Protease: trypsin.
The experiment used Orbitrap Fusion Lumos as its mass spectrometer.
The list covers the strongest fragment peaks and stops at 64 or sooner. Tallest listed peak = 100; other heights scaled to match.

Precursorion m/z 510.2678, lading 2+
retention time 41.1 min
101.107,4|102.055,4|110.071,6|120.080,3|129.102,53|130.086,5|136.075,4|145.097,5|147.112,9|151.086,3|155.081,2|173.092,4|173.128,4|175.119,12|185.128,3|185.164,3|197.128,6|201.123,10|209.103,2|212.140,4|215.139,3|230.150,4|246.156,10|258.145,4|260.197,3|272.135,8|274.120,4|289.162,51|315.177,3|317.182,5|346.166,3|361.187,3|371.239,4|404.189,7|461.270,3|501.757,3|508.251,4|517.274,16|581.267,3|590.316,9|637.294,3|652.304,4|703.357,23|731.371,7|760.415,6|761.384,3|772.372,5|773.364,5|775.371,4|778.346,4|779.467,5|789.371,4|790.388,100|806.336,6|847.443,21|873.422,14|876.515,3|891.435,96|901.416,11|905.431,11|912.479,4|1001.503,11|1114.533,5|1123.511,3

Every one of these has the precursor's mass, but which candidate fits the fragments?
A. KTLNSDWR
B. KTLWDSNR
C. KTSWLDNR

Option C.

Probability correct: 99%
Ion assignments: y1 +R 175.119, y2 +N 289.162, y3 +D 404.189, y4 +L 517.274, y5 +W 703.357, y6 +S 790.388, y7 +T 891.435, b2 +KT 230.150, b3 +S 317.182, b6 +WLD 731.371, y2-NH3 272.135, y6-H2O 772.372, y6-NH3 773.364, y7-H2O 873.422, b2-H2O 212.140, a1 101.107, p-NH3++ 501.757, int(SW) 274.120